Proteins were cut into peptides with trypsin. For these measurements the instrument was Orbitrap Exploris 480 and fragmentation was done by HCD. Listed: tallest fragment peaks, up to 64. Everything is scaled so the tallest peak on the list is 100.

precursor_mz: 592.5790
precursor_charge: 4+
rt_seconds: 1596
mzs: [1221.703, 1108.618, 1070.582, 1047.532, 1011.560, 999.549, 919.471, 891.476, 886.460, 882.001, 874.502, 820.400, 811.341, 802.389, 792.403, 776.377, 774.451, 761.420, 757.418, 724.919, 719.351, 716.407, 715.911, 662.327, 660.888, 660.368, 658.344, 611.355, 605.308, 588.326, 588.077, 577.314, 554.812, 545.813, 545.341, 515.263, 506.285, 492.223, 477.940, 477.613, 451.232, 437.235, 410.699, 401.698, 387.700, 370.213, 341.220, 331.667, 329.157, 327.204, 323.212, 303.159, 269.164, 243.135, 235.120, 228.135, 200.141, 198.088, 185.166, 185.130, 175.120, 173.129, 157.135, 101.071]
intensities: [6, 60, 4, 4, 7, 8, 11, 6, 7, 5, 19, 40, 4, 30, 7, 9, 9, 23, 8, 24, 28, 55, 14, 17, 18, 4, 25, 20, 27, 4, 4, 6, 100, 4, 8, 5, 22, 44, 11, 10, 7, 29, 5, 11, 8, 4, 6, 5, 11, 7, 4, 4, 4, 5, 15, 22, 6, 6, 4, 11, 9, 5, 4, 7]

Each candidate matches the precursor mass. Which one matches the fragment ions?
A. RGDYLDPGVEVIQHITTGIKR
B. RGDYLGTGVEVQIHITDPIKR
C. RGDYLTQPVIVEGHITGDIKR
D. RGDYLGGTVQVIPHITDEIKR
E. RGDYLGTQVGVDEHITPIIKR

Answer: D
b and y ions that find a matching peak: 7 for A, 14 for B, 7 for C, 27 for D and 13 for E.

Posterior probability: 99%
Fragment matches: 554.812 -> y9++, 1108.618 -> y9+, 716.407 -> y12-NH3++, 492.223 -> b4+, 820.400 -> b8+, 802.389 -> b8-H2O+, 719.351 -> b7+, 605.308 -> b5+, 724.919 -> y12++, 761.420 -> y6+, 506.285 -> y8++, 228.135 -> VQ internal, 611.355 -> y10++, 874.502 -> y7+, 660.888 -> y11++, 662.327 -> b6+, 235.120 -> PH internal, 715.911 -> y12-H2O++, 401.698 -> b8-H2O++, 329.157 -> b3+, 919.471 -> b9+, 175.120 -> y1+, 774.451 -> y13++, 545.341 -> y4+, 792.403 -> a8+, 101.071 -> imm(Q), 327.204 -> VQV internal, 1011.560 -> y8+, 451.232 -> b9-H2O++, 200.141 -> y3-NH3++, 577.314 -> a5+, 1221.703 -> y10+, 891.476 -> a9+, 341.220 -> QVI internal, 882.001 -> y16++, 515.263 -> b10-H2O++, 331.667 -> b6++, 243.135 -> EI internal, 410.699 -> b8++, 545.813 -> y9-H2O++, 1047.532 -> b10+, 588.326 -> parent-H2O++++ M+1, 588.077 -> parent-H2O++++, 370.213 -> y9+++, 303.159 -> b5++, 660.368 -> y5+
Further peaks fit a co-eluting peptide: IALEVPGVEEK (2+), giving 185.130 -> b2+, 658.344 -> y6+, 757.418 -> y7+, 886.460 -> y8+, 1070.582 -> y10+